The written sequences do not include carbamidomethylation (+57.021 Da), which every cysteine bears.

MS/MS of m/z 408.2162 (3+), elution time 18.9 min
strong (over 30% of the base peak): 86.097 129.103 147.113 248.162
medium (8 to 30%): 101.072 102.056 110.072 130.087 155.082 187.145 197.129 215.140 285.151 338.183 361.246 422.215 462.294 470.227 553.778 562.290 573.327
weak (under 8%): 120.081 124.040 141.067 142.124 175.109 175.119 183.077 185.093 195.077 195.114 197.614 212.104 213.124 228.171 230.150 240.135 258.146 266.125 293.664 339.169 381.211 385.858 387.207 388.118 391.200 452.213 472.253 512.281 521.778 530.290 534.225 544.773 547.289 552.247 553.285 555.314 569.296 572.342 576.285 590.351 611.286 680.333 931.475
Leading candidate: VKEEM(ox)QTLTK
Reliability: confident, 99%
Other candidates: nothing close
Modifications: oxidation on M5
Calculated mass: 1221.6275 Da
Mass error: -0.6 ppm
Backbone bonds with an ion: 7 of 9
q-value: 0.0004
Species: Sparus aurata
Assigned peaks:
  147.113 y1
  248.162 y2
  361.246 y3
  462.294 y4
  590.351 y5
  562.290 y9^2
  228.171 b2
  129.103 y1-18
  130.087 y1-17
  230.150 y2-18
  572.342 y5-18
  573.327 y5-17
  931.475 y8-64
  530.290 y9-64^2
  553.285 y9-18^2
  553.778 y9-17^2
  569.296 b5-64
  534.225 int(KEEM(ox))
  86.097 immonium L/I
  101.072 immonium Q
  102.056 immonium E

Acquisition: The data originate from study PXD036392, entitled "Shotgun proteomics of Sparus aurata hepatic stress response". Sample origin: Sparus aurata. Recorded for this sample: material: liver; trial: net handling; time: 45 days. Peptides were produced with trypsin as the protease. Which instrument? Q Exactive.